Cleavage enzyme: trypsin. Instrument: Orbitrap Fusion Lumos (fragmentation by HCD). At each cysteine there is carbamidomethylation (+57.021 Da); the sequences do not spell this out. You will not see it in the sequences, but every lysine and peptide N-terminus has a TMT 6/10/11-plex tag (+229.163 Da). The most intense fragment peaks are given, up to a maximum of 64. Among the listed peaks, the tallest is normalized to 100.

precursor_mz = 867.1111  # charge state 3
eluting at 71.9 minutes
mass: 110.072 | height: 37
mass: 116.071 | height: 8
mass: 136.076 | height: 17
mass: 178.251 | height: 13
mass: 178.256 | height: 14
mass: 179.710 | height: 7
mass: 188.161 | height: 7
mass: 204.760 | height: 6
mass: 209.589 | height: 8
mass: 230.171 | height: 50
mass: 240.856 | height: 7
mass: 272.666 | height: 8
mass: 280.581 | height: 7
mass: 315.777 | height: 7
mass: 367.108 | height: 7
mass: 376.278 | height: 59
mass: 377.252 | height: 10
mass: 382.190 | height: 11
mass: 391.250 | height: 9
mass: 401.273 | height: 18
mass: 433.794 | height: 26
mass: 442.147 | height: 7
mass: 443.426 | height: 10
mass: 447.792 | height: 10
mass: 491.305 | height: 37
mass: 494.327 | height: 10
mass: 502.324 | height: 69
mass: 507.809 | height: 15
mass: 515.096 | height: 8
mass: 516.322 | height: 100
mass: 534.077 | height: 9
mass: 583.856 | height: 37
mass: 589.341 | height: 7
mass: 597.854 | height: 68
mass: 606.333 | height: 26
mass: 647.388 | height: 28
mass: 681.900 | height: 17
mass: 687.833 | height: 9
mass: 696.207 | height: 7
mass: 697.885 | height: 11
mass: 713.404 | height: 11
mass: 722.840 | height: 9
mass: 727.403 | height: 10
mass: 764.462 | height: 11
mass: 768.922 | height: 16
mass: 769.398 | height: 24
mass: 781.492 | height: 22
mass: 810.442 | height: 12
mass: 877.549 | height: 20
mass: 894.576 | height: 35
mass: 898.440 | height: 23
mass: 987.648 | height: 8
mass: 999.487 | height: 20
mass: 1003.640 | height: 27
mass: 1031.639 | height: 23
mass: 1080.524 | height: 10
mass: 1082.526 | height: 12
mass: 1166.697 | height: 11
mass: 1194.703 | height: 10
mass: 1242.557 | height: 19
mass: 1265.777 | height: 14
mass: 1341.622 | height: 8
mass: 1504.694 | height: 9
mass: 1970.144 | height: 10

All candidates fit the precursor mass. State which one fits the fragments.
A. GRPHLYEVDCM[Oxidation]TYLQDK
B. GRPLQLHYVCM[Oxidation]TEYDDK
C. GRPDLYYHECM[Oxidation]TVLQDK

Choice B, GRPLQLHYVCM[Oxidation]TEYDDK. b and y ions matched to peaks: 2 for A, 16 for B and 2 for C.

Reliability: secure
Ions assigned:
y1+: 376.278
y2+: 491.305
y3+: 606.333
y4+: 769.398
y5+: 898.440
y6+: 999.487
b5+: 781.492
b5++: 391.250
b6+: 894.576
b6++: 447.792
b7+: 1031.639
b7++: 516.322
b8+: 1194.703
b8++: 597.854
b9++: 647.388
b10++: 727.403
y7-CH4SO+: 1082.526
y8-CH4SO+: 1242.557
y9-CH4SO+: 1341.622
y10-CH4SO+: 1504.694
b5-NH3+: 764.462
b6-NH3+: 877.549
b7-NH3++: 507.809
b8-NH3++: 589.341
a7+: 1003.640
imm. H: 110.072
imm. Y: 136.076
whole tag: 230.171